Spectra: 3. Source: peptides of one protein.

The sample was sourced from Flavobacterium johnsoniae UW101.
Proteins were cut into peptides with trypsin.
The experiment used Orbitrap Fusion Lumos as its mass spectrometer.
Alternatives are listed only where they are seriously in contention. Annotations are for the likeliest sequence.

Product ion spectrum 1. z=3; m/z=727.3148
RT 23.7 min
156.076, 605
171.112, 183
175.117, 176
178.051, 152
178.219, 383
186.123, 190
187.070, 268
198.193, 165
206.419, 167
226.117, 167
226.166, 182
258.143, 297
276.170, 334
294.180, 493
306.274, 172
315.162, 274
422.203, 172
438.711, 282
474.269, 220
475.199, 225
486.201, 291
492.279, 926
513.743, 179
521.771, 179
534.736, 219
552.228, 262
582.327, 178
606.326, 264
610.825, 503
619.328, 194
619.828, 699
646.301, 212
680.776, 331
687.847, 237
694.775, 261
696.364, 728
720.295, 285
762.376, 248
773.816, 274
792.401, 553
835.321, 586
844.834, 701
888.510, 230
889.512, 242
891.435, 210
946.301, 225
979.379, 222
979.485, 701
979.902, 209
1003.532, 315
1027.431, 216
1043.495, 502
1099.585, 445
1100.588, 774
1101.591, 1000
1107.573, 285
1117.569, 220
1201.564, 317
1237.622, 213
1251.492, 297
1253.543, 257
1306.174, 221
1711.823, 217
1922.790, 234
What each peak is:
294.18: y2
492.28: y4
606.33: y5
792.40: y6
1043.50: y9
1201.56: y11
315.16: b3
475.20: b4
720.30: b7
835.32: b8
979.38: b10
1251.49: b14
694.78: b15^2
844.83: b17^2
276.17: y2-H2O
474.27: y4-H2O
513.74: y9-NH3^2
Call: KADC[Carbamidomethyl]SSADGSSAGGHWNPTFK - 99%

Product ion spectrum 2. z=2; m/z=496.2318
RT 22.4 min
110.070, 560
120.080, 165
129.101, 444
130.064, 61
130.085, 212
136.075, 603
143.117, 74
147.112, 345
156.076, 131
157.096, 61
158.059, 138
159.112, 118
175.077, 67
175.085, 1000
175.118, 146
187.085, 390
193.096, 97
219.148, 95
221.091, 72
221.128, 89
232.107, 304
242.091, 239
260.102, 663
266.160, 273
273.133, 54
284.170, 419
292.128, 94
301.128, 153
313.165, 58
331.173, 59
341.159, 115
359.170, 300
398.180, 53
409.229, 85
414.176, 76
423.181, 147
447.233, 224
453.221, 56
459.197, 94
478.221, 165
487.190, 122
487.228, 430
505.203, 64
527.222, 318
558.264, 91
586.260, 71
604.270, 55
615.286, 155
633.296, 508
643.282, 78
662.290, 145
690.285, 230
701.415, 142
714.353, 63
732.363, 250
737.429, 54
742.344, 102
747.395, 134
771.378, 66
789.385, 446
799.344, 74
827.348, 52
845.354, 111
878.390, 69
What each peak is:
147.11: y1
284.17: y2
447.23: y3
633.30: y5
732.36: y6
789.39: y7
260.10: b2
359.17: b3
845.35: b7
423.18: b7^2
129.10: y1-H2O
130.09: y1-NH3
266.16: y2-H2O
558.26: y4-H2O
615.29: y5-H2O
714.35: y6-H2O
771.38: y7-H2O
242.09: b2-H2O
341.16: b3-H2O
398.18: b4-H2O
527.22: b5-H2O
690.29: b6-H2O
827.35: b7-H2O
414.18: b7-H2O^2
175.09: a1
232.11: a2
331.17: a3
487.23: parent-H2O^2
157.10: int. GV
273.13: int. YH-CO
301.13: int. YH
487.19: int. GEYH
110.07: Imm-H
136.08: Imm-Y
Call: W[Oxidation]GVGEYHK - 90%

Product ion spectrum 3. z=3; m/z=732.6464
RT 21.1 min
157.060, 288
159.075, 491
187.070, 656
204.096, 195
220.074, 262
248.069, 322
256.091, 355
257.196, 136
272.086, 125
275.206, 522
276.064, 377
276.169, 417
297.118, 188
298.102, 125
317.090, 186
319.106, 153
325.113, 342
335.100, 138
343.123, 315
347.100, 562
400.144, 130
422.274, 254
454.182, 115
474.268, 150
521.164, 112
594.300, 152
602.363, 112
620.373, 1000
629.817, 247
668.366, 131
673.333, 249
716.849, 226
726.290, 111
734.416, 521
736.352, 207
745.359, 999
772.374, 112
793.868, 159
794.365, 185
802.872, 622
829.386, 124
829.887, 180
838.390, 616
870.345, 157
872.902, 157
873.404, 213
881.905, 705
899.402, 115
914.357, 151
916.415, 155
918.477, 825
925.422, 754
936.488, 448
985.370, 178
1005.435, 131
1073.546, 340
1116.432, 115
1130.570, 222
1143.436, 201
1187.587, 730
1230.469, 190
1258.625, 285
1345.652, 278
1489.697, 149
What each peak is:
275.21: y2
422.27: y3
620.37: y5
734.42: y6
936.49: y7
1073.55: y8
1130.57: y9
1187.59: y10
594.30: y10^2
1258.63: y11
629.82: y11^2
1345.65: y12
673.33: y12^2
716.85: y13^2
1489.70: y14
745.36: y14^2
802.87: y15^2
838.39: y16^2
881.91: y17^2
925.42: y18^2
1005.44: y19^2
187.07: b2
347.10: b3
521.16: b5
257.20: y2-H2O
602.36: y5-H2O
918.48: y7-H2O
736.35: y14-H2O^2
793.87: y15-H2O^2
794.37: y15-NH3^2
829.39: y16-H2O^2
872.90: y17-H2O^2
916.42: y18-H2O^2
159.08: a2
319.11: a3
220.07: int. C[Carbamidomethyl]S-CO
248.07: int. C[Carbamidomethyl]S
276.06: int. DC[Carbamidomethyl]
276.17: int. FK
317.09: int. C[Carbamidomethyl]SS-H2O
335.10: int. C[Carbamidomethyl]SS
454.18: int. HW[Oxidation]N
474.27: int. PTFK
829.89: y16-H2O^2 M+1
873.40: y17-H2O^2 M+1
Call: ADC[Carbamidomethyl]SSADGSSAGGHW[Oxidation]NPTFKK - 90%

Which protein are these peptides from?
Superoxide dismutase [Cu-Zn] (Fjoh_4761, A5FAL1).

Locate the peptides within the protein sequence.
KADCSSADGSSAGGHWNPTFK (80-100), ADCSSADGSSAGGHWNPTFKK (81-101), WGVGEYHK (105-112).

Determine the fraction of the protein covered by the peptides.
Coverage 17% (30/179 residues).